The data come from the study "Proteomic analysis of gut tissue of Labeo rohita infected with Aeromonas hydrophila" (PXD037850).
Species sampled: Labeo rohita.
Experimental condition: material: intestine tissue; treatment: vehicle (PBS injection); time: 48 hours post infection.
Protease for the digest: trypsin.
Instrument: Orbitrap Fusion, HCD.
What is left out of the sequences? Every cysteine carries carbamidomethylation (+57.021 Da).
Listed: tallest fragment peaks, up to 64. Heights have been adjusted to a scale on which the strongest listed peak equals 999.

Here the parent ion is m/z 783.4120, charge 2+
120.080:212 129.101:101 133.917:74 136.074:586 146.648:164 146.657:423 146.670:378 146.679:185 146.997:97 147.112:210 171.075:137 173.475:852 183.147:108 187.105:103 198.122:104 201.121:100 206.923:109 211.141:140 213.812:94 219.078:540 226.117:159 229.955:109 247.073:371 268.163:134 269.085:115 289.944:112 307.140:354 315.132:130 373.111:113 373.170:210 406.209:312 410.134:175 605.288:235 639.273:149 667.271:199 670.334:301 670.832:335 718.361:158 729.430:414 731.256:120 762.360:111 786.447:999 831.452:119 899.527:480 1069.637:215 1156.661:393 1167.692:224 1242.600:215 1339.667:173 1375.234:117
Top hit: DMYSGLIGPLIVCK (90%)
Mods: only the fixed ones; Molecular formula: C70H116N16O20S2; Calculated monoisotopic mass: 1564.7993 Da; Precursor mass error: +6.5 ppm; Intensity explained: 49%; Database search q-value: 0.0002
Assignments:
120.080 212 unknown
129.101 101 y1-H2O
133.917 74 unknown
136.074 586 Imm-Y
146.648 164 unknown
146.657 423 unknown
146.670 378 unknown
146.679 185 unknown
146.997 97 unknown
147.112 210 y1
171.075 137 unknown
173.475 852 unknown
183.147 108 int. PL-CO
187.105 103 unknown
198.122 104 unknown
201.121 100 unknown
206.923 109 unknown
211.141 140 int. PL
213.812 94 unknown
219.078 540 a2
226.117 159 unknown
229.955 109 unknown
247.073 371 b2
268.163 134 int. IGP
269.085 115 unknown
289.944 112 unknown
307.140 354 y2
315.132 130 unknown
373.111 113 unknown
373.170 210 unknown
406.209 312 y3
410.134 175 b3
605.288 235 unknown
639.273 149 a6
667.271 199 b6
670.334 301 unknown
670.832 335 unknown
718.361 158 unknown
729.430 414 y6
731.256 120 unknown
762.360 111 unknown
786.447 999 y7
831.452 119 unknown
899.527 480 y8
1069.637 215 y10
1156.661 393 y11
1167.692 224 unknown
1242.600 215 unknown
1339.667 173 unknown
1375.234 117 unknown